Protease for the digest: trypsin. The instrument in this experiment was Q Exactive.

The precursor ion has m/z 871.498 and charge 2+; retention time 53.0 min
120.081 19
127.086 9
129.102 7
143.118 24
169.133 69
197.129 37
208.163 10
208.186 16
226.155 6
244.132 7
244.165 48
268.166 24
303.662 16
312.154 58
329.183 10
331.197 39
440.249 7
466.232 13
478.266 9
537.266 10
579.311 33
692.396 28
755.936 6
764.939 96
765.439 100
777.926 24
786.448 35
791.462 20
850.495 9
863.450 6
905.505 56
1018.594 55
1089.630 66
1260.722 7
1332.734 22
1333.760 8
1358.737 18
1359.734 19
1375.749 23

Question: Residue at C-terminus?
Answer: K, lysine.

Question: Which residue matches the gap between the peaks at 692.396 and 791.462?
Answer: The two peaks differ by 99.066; this matches valine (V), residue mass 99.068.

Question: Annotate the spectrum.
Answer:
mz,ion
244.165,y2
331.197,y3
478.266,y4
579.311,y5
692.396,y6
791.462,y7
905.505,y8
1018.594,y9
1089.630,y10
1260.722,y11
1375.749,y12
786.448,y14++
268.166,b3
129.102,y1-H2O
226.155,y2-H2O
1358.737,y12-NH3
777.926,y14-NH3++
143.118,a2
169.133,int. PV-CO
197.129,int. PV
312.154,int. PVD
120.081,Imm-F
1359.734,y12-NH3 13C

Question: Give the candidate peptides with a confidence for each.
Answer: {"GLPVDK(carb)ALNVLTFSPK": "fairly high, 90%"}

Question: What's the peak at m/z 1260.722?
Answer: m/z 1260.722 is due to y11, that is, the last 11 residues (KALNVLTFSPK), charge 1+.

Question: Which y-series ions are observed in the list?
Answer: y2, y3, y4, y5, y6, y7, y8, y9, y10, y11, y12 and y14.

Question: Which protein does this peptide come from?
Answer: Large ribosomal subunit protein uL22 (rplV, A0A081V0Y1, Burkholderia cepacia), residues 26 to 41.

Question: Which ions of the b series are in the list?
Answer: b3.